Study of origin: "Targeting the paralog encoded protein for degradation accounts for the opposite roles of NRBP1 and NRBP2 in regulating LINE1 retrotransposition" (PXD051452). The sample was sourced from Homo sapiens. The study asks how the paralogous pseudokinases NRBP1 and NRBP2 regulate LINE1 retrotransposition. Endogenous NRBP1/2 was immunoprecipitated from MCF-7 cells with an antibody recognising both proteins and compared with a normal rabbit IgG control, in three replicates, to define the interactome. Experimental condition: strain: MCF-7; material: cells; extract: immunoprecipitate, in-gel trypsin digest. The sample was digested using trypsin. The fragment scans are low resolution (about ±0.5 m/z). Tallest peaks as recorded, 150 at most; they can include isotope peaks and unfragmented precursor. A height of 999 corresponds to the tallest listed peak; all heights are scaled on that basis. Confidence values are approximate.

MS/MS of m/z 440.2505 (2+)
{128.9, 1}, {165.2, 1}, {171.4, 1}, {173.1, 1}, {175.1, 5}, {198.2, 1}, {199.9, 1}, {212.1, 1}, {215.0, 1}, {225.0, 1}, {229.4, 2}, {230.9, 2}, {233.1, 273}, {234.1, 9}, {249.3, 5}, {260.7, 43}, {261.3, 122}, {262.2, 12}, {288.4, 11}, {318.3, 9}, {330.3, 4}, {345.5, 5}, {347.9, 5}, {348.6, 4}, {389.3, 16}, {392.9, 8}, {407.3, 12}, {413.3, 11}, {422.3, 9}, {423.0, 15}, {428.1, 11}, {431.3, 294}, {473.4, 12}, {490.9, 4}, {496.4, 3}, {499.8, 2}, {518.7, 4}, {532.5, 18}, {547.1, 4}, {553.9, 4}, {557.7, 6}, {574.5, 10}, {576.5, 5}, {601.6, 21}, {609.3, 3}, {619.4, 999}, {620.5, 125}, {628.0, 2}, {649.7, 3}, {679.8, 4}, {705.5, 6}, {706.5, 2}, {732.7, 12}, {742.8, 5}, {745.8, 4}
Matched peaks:
619.4: y5
431.3: precursor-H2O++
233.1: a2
620.5: y5 isotope
261.3: b2
601.6: y5-H2O
Possible peptides:
1. FISE[+14.0157]TLR	0.90
Modified residues: methylation on E4; Molecular formula: C40H66N10O12; Theoretical neutral mass: 878.4862 Da; Precursor mass error: +0.3 ppm; Explained intensity: 85%; Bonds covered: 1 of 6; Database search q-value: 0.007; Protein match: Plectin (PLEC, Q15149); Protein positions: 1473-1479; Taxon: Homo sapiens; Stretches of unproven order: F1-I2, S3-R7